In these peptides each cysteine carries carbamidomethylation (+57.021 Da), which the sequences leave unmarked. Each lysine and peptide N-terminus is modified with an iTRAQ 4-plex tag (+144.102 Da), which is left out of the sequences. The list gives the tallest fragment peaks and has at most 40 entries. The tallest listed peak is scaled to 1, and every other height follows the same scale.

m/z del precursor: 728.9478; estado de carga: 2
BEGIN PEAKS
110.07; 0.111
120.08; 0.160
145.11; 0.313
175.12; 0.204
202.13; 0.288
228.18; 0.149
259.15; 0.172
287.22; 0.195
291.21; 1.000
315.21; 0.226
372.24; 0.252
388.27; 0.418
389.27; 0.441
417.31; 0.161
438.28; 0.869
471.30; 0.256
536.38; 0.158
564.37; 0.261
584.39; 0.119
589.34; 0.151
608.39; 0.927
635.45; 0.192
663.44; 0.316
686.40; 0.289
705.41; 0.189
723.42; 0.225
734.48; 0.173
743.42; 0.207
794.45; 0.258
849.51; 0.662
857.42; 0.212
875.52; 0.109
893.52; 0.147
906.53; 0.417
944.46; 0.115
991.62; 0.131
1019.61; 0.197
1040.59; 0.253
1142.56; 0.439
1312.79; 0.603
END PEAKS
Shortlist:
1) KFVADGIFK (prob. 0.99)
Elemental formula: C62[13C]9H113N14[15N]3O15 | Intensity explained: 59% | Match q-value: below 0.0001 | Source protein: Small ribosomal subunit protein uS3 (Rps3, P62908) | Location: 10-18 | Taxon: Mus musculus | Observed mass: 1455.881 Da
Explained peaks:
BEGIN PEAKS
110.07; 0.111 "n/a"
120.08; 0.160 "imm(F)"
145.11; 0.313 "intact tag"
175.12; 0.204 "n/a"
202.13; 0.288 "n/a"
228.18; 0.149 "n/a"
259.15; 0.172 "n/a"
287.22; 0.195 "n/a"
291.21; 1.000 "y1"
315.21; 0.226 "n/a"
372.24; 0.252 "n/a"
388.27; 0.418 "n/a"
389.27; 0.441 "n/a"
417.31; 0.161 "b1"
438.28; 0.869 "y2"
471.30; 0.256 "n/a"
536.38; 0.158 "a2"
564.37; 0.261 "b2"
584.39; 0.119 "n/a"
589.34; 0.151 "n/a"
608.39; 0.927 "y4"
635.45; 0.192 "a3"
663.44; 0.316 "b3"
686.40; 0.289 "n/a"
705.41; 0.189 "y5-H2O"
723.42; 0.225 "y5"
734.48; 0.173 "b4"
743.42; 0.207 "n/a"
794.45; 0.258 "y6"
849.51; 0.662 "b5"
857.42; 0.212 "n/a"
875.52; 0.109 "y7-H2O"
893.52; 0.147 "y7"
906.53; 0.417 "b6"
944.46; 0.115 "n/a"
991.62; 0.131 "a7"
1019.61; 0.197 "b7"
1040.59; 0.253 "y8"
1142.56; 0.439 "n/a"
1312.79; 0.603 "n/a"
END PEAKS

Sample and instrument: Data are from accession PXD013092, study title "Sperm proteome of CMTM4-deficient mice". Taxonomy: Mus musculus. The sample: material: sperm; itraq mix: Cmtm4 knockout and wild type. Proteolysis was carried out with trypsin. Acquisition instrument: Q Exactive.